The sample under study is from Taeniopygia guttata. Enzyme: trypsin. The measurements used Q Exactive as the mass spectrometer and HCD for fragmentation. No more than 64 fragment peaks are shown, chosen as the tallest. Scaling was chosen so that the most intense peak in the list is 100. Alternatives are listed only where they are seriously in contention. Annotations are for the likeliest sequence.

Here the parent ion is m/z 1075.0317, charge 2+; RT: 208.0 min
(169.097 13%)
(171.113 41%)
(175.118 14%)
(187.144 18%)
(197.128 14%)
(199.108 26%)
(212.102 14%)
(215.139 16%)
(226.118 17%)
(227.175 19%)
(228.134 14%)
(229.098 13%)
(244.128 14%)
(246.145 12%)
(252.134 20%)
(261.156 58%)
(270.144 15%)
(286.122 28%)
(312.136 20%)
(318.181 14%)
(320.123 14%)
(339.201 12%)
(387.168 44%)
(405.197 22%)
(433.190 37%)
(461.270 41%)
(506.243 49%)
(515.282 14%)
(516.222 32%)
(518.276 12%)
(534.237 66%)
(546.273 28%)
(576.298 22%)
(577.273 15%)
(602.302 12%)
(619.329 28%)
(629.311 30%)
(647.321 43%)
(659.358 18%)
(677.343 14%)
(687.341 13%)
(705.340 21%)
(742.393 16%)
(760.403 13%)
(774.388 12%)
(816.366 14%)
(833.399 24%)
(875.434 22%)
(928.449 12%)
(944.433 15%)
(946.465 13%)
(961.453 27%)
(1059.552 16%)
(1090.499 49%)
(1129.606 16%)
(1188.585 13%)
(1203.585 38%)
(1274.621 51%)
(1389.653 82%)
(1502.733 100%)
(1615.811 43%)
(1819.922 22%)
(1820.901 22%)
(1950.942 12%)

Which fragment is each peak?
261.156 y_2 +NK | 461.270 y_4 +SI | 576.298 y_5 +D | 705.340 y_6 +E | 833.399 y_7 +Q | 961.453 y_8 +Q | 1090.499 y_9 +E | 1203.585 y_10 +L | 1274.621 y_11 +A | 1389.653 y_12 +D | 1502.733 y_13 +L | 1615.811 y_14 +I | 1819.922 y_16 +GF | 1950.942 y_17 +M | 199.108 b_2 +TP | 387.168 b_4 +MG | 534.237 b_5 +F | 647.321 b_6 +I | 760.403 b_7 +L | 875.434 b_8 +D | 946.465 b_9 +A | 1059.552 b_10 +L | 1188.585 b_11 +E | 244.128 y_2-NH3 | 816.366 y_7-NH3 | 944.433 y_8-NH3 | 312.136 b_3-H2O | 516.222 b_5-H2O | 629.311 b_6-H2O | 742.393 b_7-H2O | 928.449 b_9-H2O | 171.113 a_2 | 506.243 a_5 | 619.329 a_6 | 227.175 internal IL | 228.134 internal IN | 229.098 internal PM | 286.122 internal PMG | 318.181 internal GFI | 433.190 internal PMGF | 546.273 internal PMGFI | 659.358 internal PMGFIL

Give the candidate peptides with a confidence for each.
TPMGFILDALEQQEDSINK (confidence 0.99)

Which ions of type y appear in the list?
y2, y4, y5, y6, y7, y8, y9, y10, y11, y12, y13, y14, y16 and y17.